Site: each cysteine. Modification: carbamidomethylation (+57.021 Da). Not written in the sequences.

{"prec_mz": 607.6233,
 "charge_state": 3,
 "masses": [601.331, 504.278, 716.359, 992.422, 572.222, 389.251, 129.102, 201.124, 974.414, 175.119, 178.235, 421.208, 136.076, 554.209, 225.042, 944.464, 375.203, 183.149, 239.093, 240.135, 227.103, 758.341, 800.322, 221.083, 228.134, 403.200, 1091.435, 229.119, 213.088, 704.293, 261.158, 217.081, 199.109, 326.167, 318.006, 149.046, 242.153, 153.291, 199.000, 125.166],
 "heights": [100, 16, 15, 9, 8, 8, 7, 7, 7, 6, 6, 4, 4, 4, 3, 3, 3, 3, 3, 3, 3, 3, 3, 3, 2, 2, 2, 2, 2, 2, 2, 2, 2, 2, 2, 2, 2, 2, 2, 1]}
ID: EKYPEETDLDPDITR (prob. 99%)
Molecular formula: C78H121N19O31
Monoisotopic mass: 1819.8476 Da
Intensity explained: 79%
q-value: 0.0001
Protein: Maestro heat-like repeat-containing protein family member 1 (LOC113506907, A0A7E5WZ73)
Species: Trichoplusia ni
Order not fixed by the main ion series: E1-Y3, P4-T7, I13-T14
Peak identities:
136.076 immonium Y
175.119 y1+
199.109 int(PE-CO)
201.124 int(DL-CO)
213.088 int(DP)
217.081 int(TD)
227.103 int(PE)
229.119 int(DL)
240.135 b2-H2O+
389.251 y3+
403.200 b3-H2O+
421.208 b3+
504.278 y4+
572.222 int(PEETD)
601.331 y5+
716.359 y6+
758.341 b6-H2O+
944.464 y8+
974.414 b8-H2O+
992.422 b8+

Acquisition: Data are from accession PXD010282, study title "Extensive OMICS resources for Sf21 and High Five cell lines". Organisms in this study: Spodoptera frugiperda and Trichoplusia ni. Recorded for this sample: strain: High Five; material: cells; extract: tryptic peptides, high pH reversed-phase prefractionated; method: MaxQuant Andromeda peak list, HCD FTMS. Proteins were cut into peptides with trypsin. These are deconvoluted peaks, so an ion of higher charge, the precursor included, can appear at its 1+ m/z.